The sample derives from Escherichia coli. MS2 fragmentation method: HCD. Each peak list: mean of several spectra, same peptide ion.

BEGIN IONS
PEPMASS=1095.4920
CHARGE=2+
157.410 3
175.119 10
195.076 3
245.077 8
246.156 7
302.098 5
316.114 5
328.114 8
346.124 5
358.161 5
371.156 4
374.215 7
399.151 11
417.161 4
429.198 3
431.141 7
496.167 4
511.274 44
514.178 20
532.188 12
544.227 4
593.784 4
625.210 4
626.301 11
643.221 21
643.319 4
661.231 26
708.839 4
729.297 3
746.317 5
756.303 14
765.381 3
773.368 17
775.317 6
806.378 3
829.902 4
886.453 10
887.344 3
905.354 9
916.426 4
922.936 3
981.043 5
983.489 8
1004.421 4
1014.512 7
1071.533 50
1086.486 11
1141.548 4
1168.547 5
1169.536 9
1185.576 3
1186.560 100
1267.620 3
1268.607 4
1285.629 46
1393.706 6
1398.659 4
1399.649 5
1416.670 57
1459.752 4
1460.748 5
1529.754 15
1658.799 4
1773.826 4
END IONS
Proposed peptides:
1) ETDADEIMVN(deam)GQIFDHQAR	99%
Formula: C91H140N26O35S | Theoretical neutral mass: 2188.9695 Da | Backbone bonds with an ion: 16 of 18 | Stretches of unproven order: E1-D3
Peak labels:
| m/z | ion |
|---|---|
| 175.12 | y1 |
| 245.08 | int. DE |
| 246.16 | y2 |
| 302.10 | int. DAD |
| 316.11 | int. ADE |
| 328.11 | b3-H2O |
| 346.12 | b3 |
| 358.16 | int. DEI |
| 374.22 | y3 |
| 399.15 | b4-H2O |
| 417.16 | b4 |
| 429.20 | int. ADEI |
| 431.14 | int. DADE |
| 511.27 | y4 |
| 514.18 | b5-H2O |
| 532.19 | b5 |
| 593.78 | y10 2+ |
| 626.30 | y5 |
| 643.22 | b6-H2O |
| 643.32 | y11 2+ |
| 661.23 | b6 |
| 708.84 | y12 2+ |
| 756.30 | b7-H2O |
| 765.38 | y13 2+ |
| 773.37 | y6 |
| 829.90 | y14 2+ |
| 886.45 | y7 |
| 887.34 | b8-H2O |
| 905.35 | b8 |
| 922.94 | y16 2+ |
| 1004.42 | b9 |
| 1014.51 | y8 |
| 1071.53 | y9 |
| 1086.49 | p-H2O 2+ |
| 1168.55 | y10-H2O |
| 1169.54 | y10-NH3 |
| 1186.56 | y10 |
| 1267.62 | y11-H2O |
| 1268.61 | y11-NH3 |
| 1285.63 | y11 |
| 1398.66 | y12-H2O |
| 1399.65 | y12-H2O iso1 |
| 1416.67 | y12 |
| 1529.75 | y13 |
| 1658.80 | y14 |
| 1773.83 | y15 |